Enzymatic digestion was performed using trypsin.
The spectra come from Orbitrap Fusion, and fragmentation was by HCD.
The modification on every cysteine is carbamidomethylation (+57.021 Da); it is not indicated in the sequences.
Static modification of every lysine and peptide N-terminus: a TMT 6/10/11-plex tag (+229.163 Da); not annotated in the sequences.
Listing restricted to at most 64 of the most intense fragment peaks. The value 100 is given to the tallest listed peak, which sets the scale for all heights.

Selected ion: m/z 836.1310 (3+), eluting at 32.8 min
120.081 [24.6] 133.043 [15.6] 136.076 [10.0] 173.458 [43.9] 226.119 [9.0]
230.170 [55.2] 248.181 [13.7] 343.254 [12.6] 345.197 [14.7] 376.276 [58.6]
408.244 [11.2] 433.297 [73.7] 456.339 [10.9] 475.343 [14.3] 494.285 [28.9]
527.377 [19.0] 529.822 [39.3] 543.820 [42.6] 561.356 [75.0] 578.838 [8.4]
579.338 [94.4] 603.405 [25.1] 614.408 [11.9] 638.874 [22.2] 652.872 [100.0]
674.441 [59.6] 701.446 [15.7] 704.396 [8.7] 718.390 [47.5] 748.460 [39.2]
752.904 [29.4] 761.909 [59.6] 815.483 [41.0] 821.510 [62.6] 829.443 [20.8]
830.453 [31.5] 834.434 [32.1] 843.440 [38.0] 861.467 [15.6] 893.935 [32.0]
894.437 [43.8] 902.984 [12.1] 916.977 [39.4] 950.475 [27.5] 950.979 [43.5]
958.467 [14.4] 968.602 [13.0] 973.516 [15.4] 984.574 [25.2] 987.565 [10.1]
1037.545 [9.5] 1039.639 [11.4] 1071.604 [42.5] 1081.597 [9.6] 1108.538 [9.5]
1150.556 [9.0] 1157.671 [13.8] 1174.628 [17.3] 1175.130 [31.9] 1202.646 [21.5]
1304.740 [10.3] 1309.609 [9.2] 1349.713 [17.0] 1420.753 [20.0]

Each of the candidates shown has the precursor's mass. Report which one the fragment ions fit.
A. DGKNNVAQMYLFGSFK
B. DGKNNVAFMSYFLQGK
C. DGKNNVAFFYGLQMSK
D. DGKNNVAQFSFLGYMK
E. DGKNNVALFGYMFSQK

Choice B (DGKNNVAFMSYFLQGK). Matched ions (b and y): 10 for A, 25 for B, 13 for C, 10 for D and 10 for E.

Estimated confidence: 99%
Matched peaks:
376.276	y1
433.297	y2
561.356	y3
674.441	y4
821.510	y5
984.574	y6
1071.604	y7
1202.646	y8
1349.713	y9
1420.753	y10
1081.597	y15^2+
345.197	b1
987.565	b5
494.285	b5^2+
543.820	b6^2+
1157.671	b7
579.338	b7^2+
1304.740	b8
652.872	b8^2+
718.390	b9^2+
761.909	b10^2+
843.440	b11^2+
916.977	b12^2+
973.516	b13^2+
1037.545	b14^2+
752.904	b10-H2O^2+
834.434	b11-H2O^2+
830.453	p-NH3^3+
120.081	immonium F
136.076	immonium Y
230.170	cleaved tag